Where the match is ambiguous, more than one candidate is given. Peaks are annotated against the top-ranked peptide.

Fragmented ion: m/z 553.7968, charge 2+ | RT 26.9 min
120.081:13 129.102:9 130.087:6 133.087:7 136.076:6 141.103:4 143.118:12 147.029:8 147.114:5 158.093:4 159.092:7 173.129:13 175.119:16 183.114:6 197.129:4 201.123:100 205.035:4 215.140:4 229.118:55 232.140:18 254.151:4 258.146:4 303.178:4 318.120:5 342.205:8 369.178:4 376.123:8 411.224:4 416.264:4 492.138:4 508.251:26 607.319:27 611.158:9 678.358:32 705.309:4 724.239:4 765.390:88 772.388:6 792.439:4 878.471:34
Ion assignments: 175.119 = y1, 232.140 = y2, 508.251 = y4, 607.319 = y5, 678.358 = y6, 765.390 = y7, 878.471 = y8, 229.118 = b2, 342.205 = b3, 158.093 = y1-17, 411.224 = b4-18, 201.123 = a2, 258.146 = int SAV, 120.081 = F immonium
Peptide call: DLLSAVFEGR
Chance of being right: 99%
Chemical formula: C49H79N13O16; Theoretical neutral mass: 1105.5768 Da; Mass error: +2.1 ppm; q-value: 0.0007; Order not shown by the fragments: D1-L2, F7-E8

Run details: The proteins underwent trypsin digestion. Note that the data were acquired on Q Exactive HF with HCD fragmentation.